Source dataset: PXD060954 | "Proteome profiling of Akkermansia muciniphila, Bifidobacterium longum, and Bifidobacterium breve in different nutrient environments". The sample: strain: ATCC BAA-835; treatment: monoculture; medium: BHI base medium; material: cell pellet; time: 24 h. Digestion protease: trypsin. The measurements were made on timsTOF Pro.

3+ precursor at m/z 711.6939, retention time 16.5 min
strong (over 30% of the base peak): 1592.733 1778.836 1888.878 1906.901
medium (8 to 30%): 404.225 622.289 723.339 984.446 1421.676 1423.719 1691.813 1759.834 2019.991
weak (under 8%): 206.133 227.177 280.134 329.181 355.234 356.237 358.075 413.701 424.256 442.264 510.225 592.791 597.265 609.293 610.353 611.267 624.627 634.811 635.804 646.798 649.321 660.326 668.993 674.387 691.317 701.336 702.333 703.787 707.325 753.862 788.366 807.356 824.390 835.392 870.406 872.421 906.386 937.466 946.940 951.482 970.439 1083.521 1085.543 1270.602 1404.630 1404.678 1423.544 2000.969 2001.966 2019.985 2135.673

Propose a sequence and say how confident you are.
IIQSVSGEHVVNFTW(diox)AASR
ID confidence: 90%

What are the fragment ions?
227.18 [b2+], 329.18 [internal IQS], 355.23 [b3+], 404.23 [y4+], 424.26 [b4-H2O+], 442.26 [b4+], 610.35 [b6-H2O+], 622.29 [y5+], 660.33 [y11++], 723.34 [y6+], 788.37 [y14-NH3++], 870.41 [y7+], 951.48 [b9+], 984.45 [y8+], 1083.52 [y9+], 1592.73 [y14+], 1691.81 [y15+], 1778.84 [y16+], 1888.88 [y17-H2O+], 1906.90 [y17+], 2001.97 [y18-H2O+], 2019.99 [y18+]

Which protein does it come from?
Outer membrane autotransporter barrel domain protein (Amuc_0687, B2UPY9), residues 709 to 727.

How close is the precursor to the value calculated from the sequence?
From the calculated m/z, 711.6956, an error of -2.4 ppm follows.

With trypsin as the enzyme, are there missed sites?
Missed cleavages: none.

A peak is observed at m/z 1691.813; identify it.
m/z 1691.813: y15+, the last 15 residues (VSGEHVVNFTWAASR), charge 1+.